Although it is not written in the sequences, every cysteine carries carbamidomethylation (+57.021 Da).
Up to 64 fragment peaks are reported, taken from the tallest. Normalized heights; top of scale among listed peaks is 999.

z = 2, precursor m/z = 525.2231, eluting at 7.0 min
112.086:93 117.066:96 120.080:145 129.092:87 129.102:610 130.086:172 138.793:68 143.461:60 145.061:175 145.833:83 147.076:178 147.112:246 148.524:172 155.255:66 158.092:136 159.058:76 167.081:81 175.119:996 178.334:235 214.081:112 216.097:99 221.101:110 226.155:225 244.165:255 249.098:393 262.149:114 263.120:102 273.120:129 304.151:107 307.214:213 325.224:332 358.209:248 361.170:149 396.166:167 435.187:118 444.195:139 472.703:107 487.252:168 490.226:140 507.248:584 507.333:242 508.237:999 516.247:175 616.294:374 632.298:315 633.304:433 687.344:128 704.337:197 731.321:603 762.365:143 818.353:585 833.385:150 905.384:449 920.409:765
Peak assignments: 147.112 [y(1) +K], 244.165 [y(2) +P], 358.209 [y(4) +GG], 487.252 [y(5) +E], 616.294 [y(6) +E], 731.321 [y(7) +D], 818.353 [y(8) +S], 905.384 [y(9) +S], 145.061 [b(2) +GS], 129.102 [y(1)-H2O], 130.086 [y(1)-NH3], 226.155 [y(2)-H2O], 444.195 [y(9)-H2O++], 214.081 [b(3)-H2O], 117.066 [a(2)]
Peptide candidates:
* GSSSDEEGGPK - 99%
Mods: none; Chemical formula: C40H64N12O21; Theoretical neutral mass: 1048.4309 Da; Mass error: +0.7 ppm; Backbone bonds with an ion: 8 of 10; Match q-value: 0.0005; From protein: A-kinase anchor protein 12 (AKAP12, Q02952); Precursor neutral mass: 1048.432 Da; Order taken from the database: G1-S2

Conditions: The sample is from Homo sapiens. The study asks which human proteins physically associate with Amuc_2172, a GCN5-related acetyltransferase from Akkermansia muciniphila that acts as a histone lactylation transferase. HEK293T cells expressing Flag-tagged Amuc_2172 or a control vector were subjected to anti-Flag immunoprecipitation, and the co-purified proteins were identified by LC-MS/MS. Sample details: strain: HEK293T; material: cells; genotype: overexpression of Flag-tagged Amuc_2172; treatment: bait: Flag-Amuc_2172; extract: anti-Flag immunoprecipitation. Proteolysis was carried out with trypsin. Measured on Orbitrap Fusion Lumos (HCD).